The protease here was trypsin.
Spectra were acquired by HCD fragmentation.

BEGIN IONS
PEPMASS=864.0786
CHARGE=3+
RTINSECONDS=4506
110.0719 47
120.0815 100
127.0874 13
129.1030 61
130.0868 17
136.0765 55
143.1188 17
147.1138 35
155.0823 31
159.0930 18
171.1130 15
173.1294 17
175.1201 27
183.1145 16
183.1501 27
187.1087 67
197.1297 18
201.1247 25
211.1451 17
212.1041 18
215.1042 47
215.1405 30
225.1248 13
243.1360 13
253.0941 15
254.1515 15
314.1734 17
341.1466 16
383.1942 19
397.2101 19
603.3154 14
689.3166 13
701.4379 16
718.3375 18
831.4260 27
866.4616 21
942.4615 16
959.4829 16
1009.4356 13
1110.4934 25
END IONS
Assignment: EIAELYEQEQNLEQAISYYEK [tentative]
Observed mass: 2589.214 Da
Annotation:
y1-H2O	129.1030
imm(Y)	136.0765
y1	147.1138
a2	215.1405
y1-NH3	130.0868
b3	314.1734
y16-NH3^2	1009.4356
b2-H2O	225.1248
b2	243.1360
y5	689.3166